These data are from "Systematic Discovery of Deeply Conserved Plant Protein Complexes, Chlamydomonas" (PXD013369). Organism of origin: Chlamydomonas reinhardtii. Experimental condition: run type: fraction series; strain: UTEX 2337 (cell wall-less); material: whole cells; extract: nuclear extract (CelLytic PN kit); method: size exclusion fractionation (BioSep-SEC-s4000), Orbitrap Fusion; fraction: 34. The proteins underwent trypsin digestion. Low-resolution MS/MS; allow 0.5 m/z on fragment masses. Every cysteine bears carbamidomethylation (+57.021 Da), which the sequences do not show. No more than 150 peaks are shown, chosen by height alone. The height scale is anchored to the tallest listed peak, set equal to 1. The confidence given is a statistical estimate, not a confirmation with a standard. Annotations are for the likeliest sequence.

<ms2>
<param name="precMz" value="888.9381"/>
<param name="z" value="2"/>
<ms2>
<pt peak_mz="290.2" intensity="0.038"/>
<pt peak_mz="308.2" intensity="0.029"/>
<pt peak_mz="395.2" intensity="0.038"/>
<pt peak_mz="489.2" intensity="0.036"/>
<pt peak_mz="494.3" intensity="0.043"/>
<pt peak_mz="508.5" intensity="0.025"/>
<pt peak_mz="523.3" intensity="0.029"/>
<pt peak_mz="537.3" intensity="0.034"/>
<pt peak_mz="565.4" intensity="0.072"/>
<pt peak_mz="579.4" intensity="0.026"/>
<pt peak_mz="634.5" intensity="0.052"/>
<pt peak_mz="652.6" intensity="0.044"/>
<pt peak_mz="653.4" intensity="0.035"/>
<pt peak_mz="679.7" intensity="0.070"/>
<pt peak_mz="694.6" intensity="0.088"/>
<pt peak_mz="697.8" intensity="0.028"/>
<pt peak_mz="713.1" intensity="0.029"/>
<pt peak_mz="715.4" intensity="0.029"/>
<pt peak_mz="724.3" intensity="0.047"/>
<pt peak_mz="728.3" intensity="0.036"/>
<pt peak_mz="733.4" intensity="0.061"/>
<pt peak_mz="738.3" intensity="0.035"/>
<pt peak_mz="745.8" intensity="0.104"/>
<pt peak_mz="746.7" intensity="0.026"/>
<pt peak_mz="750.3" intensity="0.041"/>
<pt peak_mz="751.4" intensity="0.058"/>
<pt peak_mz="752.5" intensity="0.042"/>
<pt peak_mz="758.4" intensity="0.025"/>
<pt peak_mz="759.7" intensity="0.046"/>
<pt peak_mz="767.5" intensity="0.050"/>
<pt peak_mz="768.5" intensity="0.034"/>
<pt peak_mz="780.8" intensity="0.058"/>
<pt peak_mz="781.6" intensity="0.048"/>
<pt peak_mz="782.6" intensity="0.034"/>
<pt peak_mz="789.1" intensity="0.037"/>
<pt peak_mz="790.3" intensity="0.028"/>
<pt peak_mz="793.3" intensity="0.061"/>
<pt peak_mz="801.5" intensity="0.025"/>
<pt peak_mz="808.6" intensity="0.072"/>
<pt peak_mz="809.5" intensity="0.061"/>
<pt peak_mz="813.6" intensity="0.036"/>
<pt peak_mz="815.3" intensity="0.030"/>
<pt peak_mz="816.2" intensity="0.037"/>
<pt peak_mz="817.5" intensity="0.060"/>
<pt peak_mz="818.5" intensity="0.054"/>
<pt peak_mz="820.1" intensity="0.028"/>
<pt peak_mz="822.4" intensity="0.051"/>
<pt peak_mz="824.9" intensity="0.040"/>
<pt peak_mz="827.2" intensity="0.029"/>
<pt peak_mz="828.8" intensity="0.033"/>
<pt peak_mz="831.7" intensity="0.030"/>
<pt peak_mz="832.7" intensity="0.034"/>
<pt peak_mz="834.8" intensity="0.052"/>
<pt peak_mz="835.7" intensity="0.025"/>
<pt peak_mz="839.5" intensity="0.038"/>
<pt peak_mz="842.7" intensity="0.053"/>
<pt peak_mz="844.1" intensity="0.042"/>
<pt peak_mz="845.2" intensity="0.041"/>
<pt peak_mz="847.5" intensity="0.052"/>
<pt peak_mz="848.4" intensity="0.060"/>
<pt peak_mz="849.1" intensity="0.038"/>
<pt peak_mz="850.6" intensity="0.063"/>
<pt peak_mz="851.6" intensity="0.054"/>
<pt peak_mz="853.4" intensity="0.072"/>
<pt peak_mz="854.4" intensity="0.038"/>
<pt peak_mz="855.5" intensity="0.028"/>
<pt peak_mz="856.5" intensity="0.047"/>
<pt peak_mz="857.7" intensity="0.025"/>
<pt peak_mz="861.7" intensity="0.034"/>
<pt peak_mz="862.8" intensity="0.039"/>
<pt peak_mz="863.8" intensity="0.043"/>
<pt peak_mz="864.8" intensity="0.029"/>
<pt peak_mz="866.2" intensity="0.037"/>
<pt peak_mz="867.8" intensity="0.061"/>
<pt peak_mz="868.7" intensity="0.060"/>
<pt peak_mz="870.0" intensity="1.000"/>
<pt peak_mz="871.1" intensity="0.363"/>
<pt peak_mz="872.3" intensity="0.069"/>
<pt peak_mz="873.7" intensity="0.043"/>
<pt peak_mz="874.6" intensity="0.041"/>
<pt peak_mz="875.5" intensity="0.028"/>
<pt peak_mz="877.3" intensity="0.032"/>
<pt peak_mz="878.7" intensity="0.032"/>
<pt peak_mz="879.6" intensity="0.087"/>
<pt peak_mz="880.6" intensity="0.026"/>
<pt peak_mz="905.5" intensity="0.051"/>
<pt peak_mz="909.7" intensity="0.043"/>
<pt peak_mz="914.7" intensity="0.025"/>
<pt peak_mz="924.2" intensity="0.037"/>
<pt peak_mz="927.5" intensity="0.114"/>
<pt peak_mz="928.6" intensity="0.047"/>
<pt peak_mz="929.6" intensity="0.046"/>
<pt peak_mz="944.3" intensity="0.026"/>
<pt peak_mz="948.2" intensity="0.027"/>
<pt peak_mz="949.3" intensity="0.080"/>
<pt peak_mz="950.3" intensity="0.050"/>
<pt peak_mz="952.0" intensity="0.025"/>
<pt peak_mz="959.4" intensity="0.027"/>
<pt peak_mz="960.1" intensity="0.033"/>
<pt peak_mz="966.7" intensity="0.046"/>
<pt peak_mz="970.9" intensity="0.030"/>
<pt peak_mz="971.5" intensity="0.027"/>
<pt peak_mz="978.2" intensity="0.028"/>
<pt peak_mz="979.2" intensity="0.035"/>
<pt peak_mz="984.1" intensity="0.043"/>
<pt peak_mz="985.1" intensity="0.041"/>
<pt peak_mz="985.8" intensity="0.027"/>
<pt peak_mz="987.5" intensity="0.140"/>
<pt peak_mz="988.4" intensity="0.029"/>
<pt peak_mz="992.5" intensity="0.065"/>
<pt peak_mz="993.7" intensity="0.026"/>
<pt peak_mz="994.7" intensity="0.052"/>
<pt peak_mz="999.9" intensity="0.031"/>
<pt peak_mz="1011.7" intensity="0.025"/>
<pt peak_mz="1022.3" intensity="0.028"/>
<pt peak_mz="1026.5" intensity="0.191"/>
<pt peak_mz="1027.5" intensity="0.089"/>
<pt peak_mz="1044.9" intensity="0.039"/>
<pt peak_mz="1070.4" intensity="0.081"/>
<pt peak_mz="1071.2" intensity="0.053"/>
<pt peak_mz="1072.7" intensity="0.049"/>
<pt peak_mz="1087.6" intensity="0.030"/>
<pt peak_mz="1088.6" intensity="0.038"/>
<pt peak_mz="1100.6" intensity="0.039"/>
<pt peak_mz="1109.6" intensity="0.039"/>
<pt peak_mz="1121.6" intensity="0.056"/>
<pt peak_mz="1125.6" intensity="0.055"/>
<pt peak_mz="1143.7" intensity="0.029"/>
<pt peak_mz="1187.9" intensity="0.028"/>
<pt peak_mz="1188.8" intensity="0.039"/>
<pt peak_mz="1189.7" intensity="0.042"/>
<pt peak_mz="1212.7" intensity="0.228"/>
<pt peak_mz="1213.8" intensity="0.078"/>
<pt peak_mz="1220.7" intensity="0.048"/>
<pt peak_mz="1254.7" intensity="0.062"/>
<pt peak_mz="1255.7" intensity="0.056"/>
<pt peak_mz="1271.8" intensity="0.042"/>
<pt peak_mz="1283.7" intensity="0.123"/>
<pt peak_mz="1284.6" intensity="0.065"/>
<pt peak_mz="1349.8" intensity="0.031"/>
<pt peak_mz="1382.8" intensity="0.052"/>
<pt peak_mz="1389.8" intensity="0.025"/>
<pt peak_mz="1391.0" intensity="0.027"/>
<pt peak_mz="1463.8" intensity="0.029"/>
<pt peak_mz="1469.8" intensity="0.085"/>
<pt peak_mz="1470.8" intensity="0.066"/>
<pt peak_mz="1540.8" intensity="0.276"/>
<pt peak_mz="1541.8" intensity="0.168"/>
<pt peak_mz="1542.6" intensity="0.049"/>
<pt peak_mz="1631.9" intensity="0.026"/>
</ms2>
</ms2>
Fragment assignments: 290.2 b3-H2O, 308.2 b3, 395.2 y3, 494.3 b4, 537.3 a5, 565.4 b5, 579.4 y5, 634.5 b6-H2O, 733.4 b7-H2O, 751.4 b7, 767.5 y7, 850.6 b8, 927.5 y8, 928.6 y8 iso1, 992.5 b9-H2O, 993.7 b9-H2O iso1, 1026.5 y9, 1027.5 y9 iso1, 1125.6 y10, 1212.7 y11, 1213.8 y11 iso1, 1283.7 y12, 1284.6 y12 iso1, 1382.8 b13, 1469.8 y13, 1470.8 y13 iso1, 1540.8 y14, 1541.8 y14 iso1
Sequence: HVAWASVVCTSAIYGR
Estimated confidence: 99%
Other candidates: none found
PTMs: only the fixed ones; Theoretical neutral mass: 1775.8777 Da; Explained intensity: 26%; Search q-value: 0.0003; Protein: GTPase Der (CHLRE_16g658450v5, A0A2K3CTD6); Residues: 143-158; Precursor neutral mass: 1775.862 Da; Residues the ladder does not order: H1-V2, T10-S11, A12-I13, Y14-R16